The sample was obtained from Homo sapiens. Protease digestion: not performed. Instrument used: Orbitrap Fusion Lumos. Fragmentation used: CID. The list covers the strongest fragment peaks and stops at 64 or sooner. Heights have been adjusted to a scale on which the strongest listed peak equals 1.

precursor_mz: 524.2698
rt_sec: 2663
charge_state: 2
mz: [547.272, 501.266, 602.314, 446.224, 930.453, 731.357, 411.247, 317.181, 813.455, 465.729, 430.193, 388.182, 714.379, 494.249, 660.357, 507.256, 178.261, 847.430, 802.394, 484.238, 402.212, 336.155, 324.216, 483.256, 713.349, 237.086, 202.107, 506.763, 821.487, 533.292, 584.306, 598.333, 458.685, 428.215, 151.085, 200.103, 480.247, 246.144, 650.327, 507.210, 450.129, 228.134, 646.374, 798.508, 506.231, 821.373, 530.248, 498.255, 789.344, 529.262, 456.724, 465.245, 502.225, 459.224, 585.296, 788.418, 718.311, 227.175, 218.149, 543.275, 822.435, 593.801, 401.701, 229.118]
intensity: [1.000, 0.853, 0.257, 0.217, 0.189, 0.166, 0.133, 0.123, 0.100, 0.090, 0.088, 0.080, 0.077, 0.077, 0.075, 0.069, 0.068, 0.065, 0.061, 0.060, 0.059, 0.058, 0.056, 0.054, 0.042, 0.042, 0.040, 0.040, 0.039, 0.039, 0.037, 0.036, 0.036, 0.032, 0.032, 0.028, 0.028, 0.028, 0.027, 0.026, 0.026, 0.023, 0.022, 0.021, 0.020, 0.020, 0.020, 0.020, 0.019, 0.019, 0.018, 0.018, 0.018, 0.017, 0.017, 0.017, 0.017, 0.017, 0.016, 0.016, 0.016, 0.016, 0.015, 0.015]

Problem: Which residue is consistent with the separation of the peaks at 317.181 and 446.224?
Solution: Here the gap is 129.043, a match for glutamate (E) with its residue mass of 129.043.

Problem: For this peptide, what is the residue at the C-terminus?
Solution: V, valine.

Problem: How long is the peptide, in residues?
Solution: Residue count: 10.

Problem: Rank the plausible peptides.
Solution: STAQITEAQV
Confidence in the match: 99%
Next best: none

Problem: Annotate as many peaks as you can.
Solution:
| m/z | ion |
|---|---|
| 246.144 | y2 |
| 317.181 | y3 |
| 446.224 | y4 |
| 547.272 | y5 |
| 660.357 | y6 |
| 788.418 | y7 |
| 388.182 | b4 |
| 501.266 | b5 |
| 602.314 | b6 |
| 731.357 | b7 |
| 802.394 | b8 |
| 930.453 | b9 |
| 228.134 | y2-H2O |
| 229.118 | y2-NH3 |
| 428.215 | y4-H2O |
| 529.262 | y5-H2O |
| 530.248 | y5-NH3 |
| 483.256 | b5-H2O |
| 484.238 | b5-NH3 |
| 584.306 | b6-H2O |
| 713.349 | b7-H2O |
| 200.103 | internal AQ |
| 430.193 | internal TEAQ |

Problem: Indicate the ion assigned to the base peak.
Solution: Ion y5 is the peak at m/z 547.272: the last 5 residues (TEAQV), charge 1+.

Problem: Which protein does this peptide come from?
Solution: Prion-like protein doppel (PRND, Q9UKY0), residues 42 to 51.

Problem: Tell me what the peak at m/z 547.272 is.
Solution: Assignment for m/z 547.272: y5, i.e. the last 5 residues (TEAQV), charge 1+.

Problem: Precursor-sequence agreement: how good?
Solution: A theoretical m/z of 524.2695 puts the error at +0.6 ppm.